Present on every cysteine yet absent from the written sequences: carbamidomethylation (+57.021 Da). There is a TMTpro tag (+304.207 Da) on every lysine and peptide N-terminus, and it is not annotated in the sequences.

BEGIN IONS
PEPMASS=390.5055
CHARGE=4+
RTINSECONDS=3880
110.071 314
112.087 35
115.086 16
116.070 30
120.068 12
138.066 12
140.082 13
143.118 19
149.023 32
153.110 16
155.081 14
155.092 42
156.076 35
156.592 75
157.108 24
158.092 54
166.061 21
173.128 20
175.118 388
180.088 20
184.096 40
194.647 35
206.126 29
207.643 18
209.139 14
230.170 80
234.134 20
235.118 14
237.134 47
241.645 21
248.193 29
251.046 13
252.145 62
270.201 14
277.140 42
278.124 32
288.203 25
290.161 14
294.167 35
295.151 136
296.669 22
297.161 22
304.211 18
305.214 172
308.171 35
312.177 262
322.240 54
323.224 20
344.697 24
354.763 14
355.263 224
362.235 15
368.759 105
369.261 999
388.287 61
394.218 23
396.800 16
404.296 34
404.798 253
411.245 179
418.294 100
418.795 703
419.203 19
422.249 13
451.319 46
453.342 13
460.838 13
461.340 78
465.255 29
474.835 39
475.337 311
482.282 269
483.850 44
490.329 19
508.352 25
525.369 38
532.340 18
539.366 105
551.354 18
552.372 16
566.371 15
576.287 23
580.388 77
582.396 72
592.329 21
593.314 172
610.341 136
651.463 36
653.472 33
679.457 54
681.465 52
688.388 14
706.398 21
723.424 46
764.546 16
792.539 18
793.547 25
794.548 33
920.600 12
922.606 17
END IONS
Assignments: 175.118 (y1), 312.177 (y2), 156.592 (y2^2), 411.245 (y3), 206.126 (y3^2), 482.282 (y4), 241.645 (y4^2), 610.341 (y5), 723.424 (y6), 369.261 (b1^2), 418.795 (b2^2), 475.337 (b3^2), 539.366 (b4^2), 157.108 (y1-H2O), 158.092 (y1-NH3), 294.167 (y2-H2O), 295.151 (y2-NH3), 394.218 (y3-NH3), 465.255 (y4-NH3), 593.314 (y5-NH3), 297.161 (y5-NH3^2), 706.398 (y6-NH3), 566.371 (b5-NH3^2), 209.139 (int VH-CO), 237.134 (int VH), 308.171 (int AVH), 110.071 (immonium H), 112.087 (immonium R-NH3), 305.214 (whole tag)
Top candidate: KVLQAVHR
Confidence in the match: 99%
Elemental formula: C58[13C]14H125N17[15N]4O16
Calculated mass: 1557.9964 Da
Share of listed intensity explained: 64%
Bonds covered: 7 of 7
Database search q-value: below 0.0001
From protein: Reticulon-2 (RTN2, O75298)
Residues: 399-406
Species: Homo sapiens
Order not fixed by the main ion series: none

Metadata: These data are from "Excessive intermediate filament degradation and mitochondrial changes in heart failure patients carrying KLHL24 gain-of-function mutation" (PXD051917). This one is from Homo sapiens. Peptides were produced with trypsin as the protease. Mass spectrometer Orbitrap Exploris 480, fragmentation HCD.